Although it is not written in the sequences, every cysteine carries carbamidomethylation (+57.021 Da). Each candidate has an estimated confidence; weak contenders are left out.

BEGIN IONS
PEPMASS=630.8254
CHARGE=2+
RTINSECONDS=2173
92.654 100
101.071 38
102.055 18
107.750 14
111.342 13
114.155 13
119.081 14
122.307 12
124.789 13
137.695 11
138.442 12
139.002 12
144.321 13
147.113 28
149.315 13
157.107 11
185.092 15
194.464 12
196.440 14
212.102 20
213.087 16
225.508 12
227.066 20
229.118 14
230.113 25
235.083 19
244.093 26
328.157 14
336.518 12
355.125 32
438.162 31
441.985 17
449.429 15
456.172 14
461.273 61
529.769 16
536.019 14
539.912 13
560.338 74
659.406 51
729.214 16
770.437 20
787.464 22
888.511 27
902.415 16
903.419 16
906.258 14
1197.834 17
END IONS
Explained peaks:
101.071 → imm(Q)
102.055 → a1
147.113 → y1
227.066 → b2-H2O
355.125 → b3-H2O
456.172 → b4-H2O
461.273 → y4
560.338 → y5
659.406 → y6
770.437 → y7-NH3
787.464 → y7
888.511 → y8
Shortlist:
* EDQTQVVSNLK | confident
Mods: none | Molecular formula: C52H89N15O21 | Monoisotopic mass: 1259.6357 Da | Error: +0.4 ppm | Intensity explained: 39% | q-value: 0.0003 | Protein: Talin 1 (TLN1, A0A671YDV1) | Protein positions: 1298-1308 | Protein's organism: Sparus aurata | Precursor neutral mass: 1259.636 Da | Residues the ladder does not order: E1-Q3, S8-L10

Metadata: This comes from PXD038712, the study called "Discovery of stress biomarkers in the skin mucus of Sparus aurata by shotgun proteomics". The origin of the sample is Sparus aurata. Sample conditions: material: skin mucus; treatment: hypoxia. Digestion protease: trypsin. What were the spectra measured on? Q Exactive.